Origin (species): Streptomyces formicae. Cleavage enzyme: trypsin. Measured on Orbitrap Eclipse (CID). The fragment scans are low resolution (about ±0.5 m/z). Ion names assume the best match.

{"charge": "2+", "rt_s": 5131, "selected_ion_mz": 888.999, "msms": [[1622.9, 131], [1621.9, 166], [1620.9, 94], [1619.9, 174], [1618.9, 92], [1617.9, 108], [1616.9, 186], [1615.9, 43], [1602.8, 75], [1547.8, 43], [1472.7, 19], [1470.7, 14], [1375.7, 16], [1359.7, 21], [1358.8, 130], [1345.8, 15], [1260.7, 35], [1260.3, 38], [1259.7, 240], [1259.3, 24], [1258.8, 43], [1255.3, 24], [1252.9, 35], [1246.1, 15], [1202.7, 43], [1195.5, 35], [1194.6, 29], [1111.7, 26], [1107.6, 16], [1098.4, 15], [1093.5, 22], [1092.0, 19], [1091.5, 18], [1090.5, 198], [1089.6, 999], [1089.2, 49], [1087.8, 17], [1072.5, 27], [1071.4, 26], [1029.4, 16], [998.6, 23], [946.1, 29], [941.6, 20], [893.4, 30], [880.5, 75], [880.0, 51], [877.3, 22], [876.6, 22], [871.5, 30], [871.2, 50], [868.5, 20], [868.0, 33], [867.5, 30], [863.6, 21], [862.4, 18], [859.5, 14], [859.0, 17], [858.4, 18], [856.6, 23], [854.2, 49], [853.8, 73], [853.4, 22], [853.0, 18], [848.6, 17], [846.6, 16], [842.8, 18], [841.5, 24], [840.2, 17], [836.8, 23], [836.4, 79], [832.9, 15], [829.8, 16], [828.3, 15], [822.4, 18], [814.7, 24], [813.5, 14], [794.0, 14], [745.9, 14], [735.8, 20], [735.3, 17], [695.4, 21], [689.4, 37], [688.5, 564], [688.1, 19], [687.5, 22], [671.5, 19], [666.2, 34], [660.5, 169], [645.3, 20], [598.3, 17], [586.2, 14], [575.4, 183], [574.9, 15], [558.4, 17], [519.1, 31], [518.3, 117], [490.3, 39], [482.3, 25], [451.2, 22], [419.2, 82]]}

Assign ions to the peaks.
836.4 y8, 893.4 y9, 1089.6 y11, 1202.7 y12, 1259.7 y13, 1358.8 y14, 419.2 b1, 518.3 b2, 575.4 b3, 688.5 b4, 941.6 b7, 998.6 b8, 1111.7 b9, 1258.8 b10, 1345.8 b11, 1602.8 b14, 1072.5 y11-NH3, 867.5 b6-NH3, 490.3 a2, 660.5 a4, 856.6 a6, 880.0 p-H2O^2+, 689.4 b4 M+1, 1090.5 y11 M+1, 1359.7 y14 M+1

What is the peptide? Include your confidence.
[TMTpro]-NVGIPVGGLFSGAER
How sure: 0.99
Competing matches: none found

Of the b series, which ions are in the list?
b1, b2, b3, b4, b7, b8, b9, b10, b11 and b14.

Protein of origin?
Aminopeptidase Y (Arg, Lys, Leu preference) (KY5_6276c, A0A291QII5), residues 254 to 268.

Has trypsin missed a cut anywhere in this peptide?
No, none.